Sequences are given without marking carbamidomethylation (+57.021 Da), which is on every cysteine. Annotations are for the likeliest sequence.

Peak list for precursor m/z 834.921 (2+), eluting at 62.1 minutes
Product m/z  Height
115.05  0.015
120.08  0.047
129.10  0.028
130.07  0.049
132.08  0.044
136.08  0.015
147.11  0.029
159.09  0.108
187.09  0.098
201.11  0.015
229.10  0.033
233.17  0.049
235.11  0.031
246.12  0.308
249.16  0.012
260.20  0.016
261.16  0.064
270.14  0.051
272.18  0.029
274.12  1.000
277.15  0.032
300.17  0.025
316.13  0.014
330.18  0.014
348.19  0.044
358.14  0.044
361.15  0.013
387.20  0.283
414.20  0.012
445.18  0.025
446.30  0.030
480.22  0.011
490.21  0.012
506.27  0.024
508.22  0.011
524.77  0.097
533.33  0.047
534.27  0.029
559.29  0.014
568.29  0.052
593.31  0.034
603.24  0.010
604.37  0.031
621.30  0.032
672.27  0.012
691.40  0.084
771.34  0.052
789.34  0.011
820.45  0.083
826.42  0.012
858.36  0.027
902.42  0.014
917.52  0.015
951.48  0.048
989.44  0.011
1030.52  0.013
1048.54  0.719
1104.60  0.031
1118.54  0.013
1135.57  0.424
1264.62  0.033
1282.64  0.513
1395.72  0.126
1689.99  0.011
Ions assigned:
F immonium	120.08
y1-H2O	129.10
y1	147.11
W immonium	159.09
int. PM-CO	201.11
int. PM	229.10
int. IF-CO	233.17
int. FS	235.11
a2	246.12
y2	260.20
int. IF	261.16
int. WI-CO	272.18
b2	274.12
int. WI	300.17
int. IFS-H2O	330.18
int. IFS	348.19
int. PME	358.14
b3	387.20
int. SPME	445.18
y4	446.30
a4	506.27
y10++	524.77
y5	533.33
b4	534.27
y11-H2O++	559.29
y11++	568.29
a5	593.31
int. PMESAS	603.24
y6	604.37
b5	621.30
y7	691.40
y8	820.45
y9	951.48
y10-H2O	1030.52
y10	1048.54
y11-NH3	1118.54
y11	1135.57
y12-H2O	1264.62
y12	1282.64
y13	1395.72
Candidate peptides:
  SWIFSPMESASSVLK (confidence 0.99)
Modified residues: none
Formula: C76H117N17O23S
Calculated monoisotopic mass: 1667.8229 Da
Source protein: 4-galactosyl-N-acetylglucosaminide 3-alpha-L-fucosyltransferase 9 (FUT9, Q9Y231)
Neutral mass: 1667.827 Da

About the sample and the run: organism=Homo sapiens. The method of fragmentation was HCD.